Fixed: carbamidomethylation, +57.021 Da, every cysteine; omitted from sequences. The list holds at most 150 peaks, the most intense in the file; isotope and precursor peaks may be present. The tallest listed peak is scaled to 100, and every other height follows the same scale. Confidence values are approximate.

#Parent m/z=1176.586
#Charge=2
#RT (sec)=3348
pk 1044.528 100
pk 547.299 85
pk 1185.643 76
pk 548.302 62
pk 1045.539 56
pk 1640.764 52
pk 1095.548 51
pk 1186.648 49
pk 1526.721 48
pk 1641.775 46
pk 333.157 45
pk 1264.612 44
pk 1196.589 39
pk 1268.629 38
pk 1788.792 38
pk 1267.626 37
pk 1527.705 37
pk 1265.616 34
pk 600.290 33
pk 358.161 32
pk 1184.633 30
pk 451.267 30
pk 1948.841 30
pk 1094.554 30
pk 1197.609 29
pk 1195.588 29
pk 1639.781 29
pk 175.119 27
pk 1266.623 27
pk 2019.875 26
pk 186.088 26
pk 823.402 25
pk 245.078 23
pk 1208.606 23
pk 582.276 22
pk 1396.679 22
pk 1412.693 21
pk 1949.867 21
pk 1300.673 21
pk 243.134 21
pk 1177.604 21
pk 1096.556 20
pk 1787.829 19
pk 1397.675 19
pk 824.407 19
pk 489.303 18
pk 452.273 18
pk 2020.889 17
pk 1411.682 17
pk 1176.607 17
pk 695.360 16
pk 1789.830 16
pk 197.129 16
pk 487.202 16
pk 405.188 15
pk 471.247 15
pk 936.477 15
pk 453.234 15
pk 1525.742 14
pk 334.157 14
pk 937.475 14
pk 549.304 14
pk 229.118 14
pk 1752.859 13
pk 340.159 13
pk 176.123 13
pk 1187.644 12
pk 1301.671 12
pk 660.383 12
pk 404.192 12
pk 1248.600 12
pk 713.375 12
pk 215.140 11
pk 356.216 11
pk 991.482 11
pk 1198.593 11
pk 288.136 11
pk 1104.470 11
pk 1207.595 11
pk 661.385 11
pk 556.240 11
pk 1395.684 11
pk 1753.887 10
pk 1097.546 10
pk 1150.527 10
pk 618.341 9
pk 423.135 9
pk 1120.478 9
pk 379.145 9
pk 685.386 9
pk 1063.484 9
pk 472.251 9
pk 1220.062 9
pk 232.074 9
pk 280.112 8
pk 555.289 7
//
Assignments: 489.303 is y(5)+; 618.341 is y(6)+; 1044.528 is y(10)+; 1207.595 is y(11)+; 1264.612 is y(12)+; 1411.682 is y(13)+; 1526.721 is y(14)+; 1639.781 is y(15)+; 1752.859 is y(16)+; 243.134 is b(2)+; 356.216 is b(3)+; 471.247 is b(4)+; 600.290 is b(5)+; 713.375 is b(6)+; 453.234 is b(4)-H2O+; 582.276 is b(5)-H2O+; 695.360 is b(6)-H2O+; 215.140 is a(2)+; 340.159 is int(PQN); 358.161 is int(LDE); 472.251 is b(4)+ 13C; 1045.539 is y(10)+ 13C; 1265.616 is y(12)+ 13C; 1266.623 is y(12)+ 13C2; 1267.626 is y(12)+ 13C3; 1412.693 is y(13)+ 13C
Possible identities: {"ELLDEILDFGYPQNSETGALK": "99%"}
Mods: none; Calculated mass: 2351.1533 Da; Bond coverage: 12 of 20; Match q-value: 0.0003; From protein: AP-2 complex subunit mu (AP2M1, Q96CW1); Protein positions: 110-130; Protein's organism: Homo sapiens; Precursor neutral mass: 2351.157 Da; Specificity: one end was not made by the enzyme; Stretches of unproven order: E1-L2, P12-S15, T17-K21

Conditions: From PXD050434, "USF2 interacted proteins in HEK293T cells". Species sampled: Homo sapiens. The sample: strain: HEK293T; material: cells; genotype: overexpression of GFP-USF2; treatment: GFP-Trap pull-down (bait GFP-USF2); extract: GFP-Trap eluate. Proteolytic enzyme: trypsin. The instrument in this experiment was Orbitrap Exploris 240; ions were fragmented by HCD.